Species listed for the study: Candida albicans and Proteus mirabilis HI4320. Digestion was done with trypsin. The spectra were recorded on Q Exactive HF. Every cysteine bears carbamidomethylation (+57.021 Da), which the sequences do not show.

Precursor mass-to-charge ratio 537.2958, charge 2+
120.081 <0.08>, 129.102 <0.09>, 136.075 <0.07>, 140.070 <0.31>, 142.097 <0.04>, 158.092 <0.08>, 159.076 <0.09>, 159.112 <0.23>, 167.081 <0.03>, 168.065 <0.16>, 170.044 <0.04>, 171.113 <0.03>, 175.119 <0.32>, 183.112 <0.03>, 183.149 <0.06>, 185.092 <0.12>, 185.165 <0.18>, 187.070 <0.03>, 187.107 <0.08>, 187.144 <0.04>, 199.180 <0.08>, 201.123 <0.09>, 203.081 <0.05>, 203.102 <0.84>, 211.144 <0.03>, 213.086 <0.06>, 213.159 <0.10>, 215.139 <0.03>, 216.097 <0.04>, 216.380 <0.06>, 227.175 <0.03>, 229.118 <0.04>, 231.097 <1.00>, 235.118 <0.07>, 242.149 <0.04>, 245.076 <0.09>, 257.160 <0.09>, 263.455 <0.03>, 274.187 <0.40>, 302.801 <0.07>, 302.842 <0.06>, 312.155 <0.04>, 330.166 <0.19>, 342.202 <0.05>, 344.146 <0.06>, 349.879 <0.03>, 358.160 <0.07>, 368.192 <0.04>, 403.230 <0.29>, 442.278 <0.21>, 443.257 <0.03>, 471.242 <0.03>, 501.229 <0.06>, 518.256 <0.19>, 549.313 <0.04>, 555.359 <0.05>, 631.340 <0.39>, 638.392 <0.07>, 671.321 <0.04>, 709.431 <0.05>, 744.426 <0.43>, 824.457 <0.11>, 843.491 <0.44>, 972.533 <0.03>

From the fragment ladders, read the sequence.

Neutral mass 1072.577 Da (precursor m/z 537.2958, 2+).

y ions: C-terminus first, starting mass water plus a proton (19.018):
y1 175.119: +156.101 = R
y2 274.187: +99.068 = V
y3 403.230: +129.043 = E
y4 518.256: +115.026 = D
y5 631.340: +113.084 = L/I
y6 744.426: +113.086 = L/I
y7 843.491: +99.065 = V
y8 972.533: +129.042 = E
End of the y ladder to MH+: 101.05 = T

From a start of one proton (1.007), the b ions read from the N-terminal end:
b2 231.097: +230.090 = a gap that could be E + T, or M + V
b3 330.166: +99.069 = V

The peptide assignment is TEVLIDEVR, for which the calculated mass is 1072.576 Da. Note that the steps do not separate L from I.

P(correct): 99%
Peak identities: y1 at 175.119 | y2 at 274.187 | y3 at 403.230 | y4 at 518.256 | y5 at 631.340 | y6 at 744.426 | y7 at 843.491 | y8 at 972.533 | b2 at 231.097 | b3 at 330.166 | y1-17 at 158.092 | y2-17 at 257.160 | y4-17 at 501.229 | b2-18 at 213.086 | b3-18 at 312.155 | a2 at 203.102 | int VL-28 at 185.165 | int LI-28 at 199.180 | int EV-28 at 201.123 | int VL at 213.159 | int LI at 227.175 | int EV at 229.118 | int DE at 245.076 | int EVL at 342.202 | int DEV at 344.146 | int IDE at 358.160 | int LIDE at 471.242